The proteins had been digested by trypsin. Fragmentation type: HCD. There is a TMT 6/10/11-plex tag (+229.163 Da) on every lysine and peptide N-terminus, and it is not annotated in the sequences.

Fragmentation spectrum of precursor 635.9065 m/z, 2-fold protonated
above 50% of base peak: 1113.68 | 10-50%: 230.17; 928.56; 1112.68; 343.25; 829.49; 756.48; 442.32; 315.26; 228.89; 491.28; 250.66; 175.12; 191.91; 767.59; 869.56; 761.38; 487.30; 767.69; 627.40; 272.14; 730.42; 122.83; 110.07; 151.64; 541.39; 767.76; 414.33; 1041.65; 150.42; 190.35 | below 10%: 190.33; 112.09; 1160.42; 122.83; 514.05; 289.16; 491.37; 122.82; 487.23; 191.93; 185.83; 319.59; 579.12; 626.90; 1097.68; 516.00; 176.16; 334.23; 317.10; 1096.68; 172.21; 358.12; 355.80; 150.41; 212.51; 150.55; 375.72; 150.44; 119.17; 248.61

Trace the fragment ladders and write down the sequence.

The precursor, m/z 635.9065 with charge state 2+, has neutral mass 1269.798 Da.

y ions: C-terminus first, starting mass water plus a proton (19.018):
y1 175.12: +156.10 = R
y2 289.16: +114.04 = N
y? 730.42: +441.26 = unidentified residues
y? 829.49: +99.07 = V
y? 928.56: +99.07 = V
How far from the last y ion to MH+? 342.25 = L/I with the terminal +229.16

b series (read from the N-terminus; start 1.007, a proton):
b1 343.25: +342.24 = L/I with the terminal +229.16
b2 442.32: +99.07 = V
b3 541.39: +99.07 = V
b5 756.48: +215.09 = a gap that could be N + T, or Q + S
b6 869.56: +113.08 = L/I
b8 1096.68: +227.12 = a gap that could be A + R, or L/I + N, or Q + V
Remainder from the last b ion to MH+ minus water: 156.12 = R

Across the two ladders, b 869.56 to the complement of y 289.16: 113.09 = L/I

That gives LVV(215.09 Da)LLNR; these steps do not settle the rest. Each L may be isoleucine.

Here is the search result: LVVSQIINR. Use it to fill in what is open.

SQ accounts for the 215.09 gap (calc. 215.091).
The whole peptide comes to 1269.797 Da, against 1269.798 measured.

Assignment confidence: 0.99
Labelled peaks:
175.12	y1
289.16	y2
730.42	y6
829.49	y7
928.56	y8
343.25	b1
442.32	b2
541.39	b3
756.48	b5
869.56	b6
1096.68	b8
272.14	y2-NH3
315.26	a1
414.33	a2
626.90	parent-H2O++
627.40	parent-NH3++
112.09	R-NH3 immonium
230.17	intact tag
1097.68	b8 isotope